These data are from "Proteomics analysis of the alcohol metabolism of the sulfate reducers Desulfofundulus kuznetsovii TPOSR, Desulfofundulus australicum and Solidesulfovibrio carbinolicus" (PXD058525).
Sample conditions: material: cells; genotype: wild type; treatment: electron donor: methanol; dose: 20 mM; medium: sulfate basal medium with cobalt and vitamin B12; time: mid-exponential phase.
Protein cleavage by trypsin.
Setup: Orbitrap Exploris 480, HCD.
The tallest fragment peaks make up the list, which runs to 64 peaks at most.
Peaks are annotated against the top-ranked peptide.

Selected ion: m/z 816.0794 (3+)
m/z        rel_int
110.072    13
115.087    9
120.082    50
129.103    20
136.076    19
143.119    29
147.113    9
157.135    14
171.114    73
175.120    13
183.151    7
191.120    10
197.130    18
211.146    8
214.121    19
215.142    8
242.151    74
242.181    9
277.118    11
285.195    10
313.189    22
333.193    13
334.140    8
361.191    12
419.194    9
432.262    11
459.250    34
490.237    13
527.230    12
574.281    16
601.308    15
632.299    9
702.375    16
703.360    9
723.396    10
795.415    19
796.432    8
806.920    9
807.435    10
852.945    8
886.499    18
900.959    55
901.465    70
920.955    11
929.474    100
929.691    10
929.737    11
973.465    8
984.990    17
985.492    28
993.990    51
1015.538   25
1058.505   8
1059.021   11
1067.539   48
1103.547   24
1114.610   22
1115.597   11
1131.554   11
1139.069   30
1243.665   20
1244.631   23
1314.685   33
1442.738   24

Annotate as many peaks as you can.
110.072 Imm-H
120.082 Imm-F
143.119 a2+
171.114 b2+
175.120 y1+
214.121 AAA internal
242.151 b3+
277.118 FE internal
285.195 a4+
313.189 b4+
334.140 FEG internal
361.191 AAAF internal
419.194 AAFE internal
459.250 y3+
574.281 y4+
702.375 y5+
795.415 y13++
886.499 y7+
900.959 y15++
901.465 y15++ isotope
920.955 y16-NH3++
929.474 y16++
984.990 y17-H2O++
985.492 b19-H2O++
993.990 y17++
1015.538 y8+
1058.505 y18-H2O++
1059.021 y18-NH3++
1067.539 y18++
1114.610 y9+
1243.665 y10+
1314.685 y11+
1442.738 y12+

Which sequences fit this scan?
VAAAFEGPNFQAEVEALKN[+0.9840]HFR (confident, 99%)

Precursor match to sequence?
Taking 816.0765 as the calculated m/z, the error equals +3.5 ppm.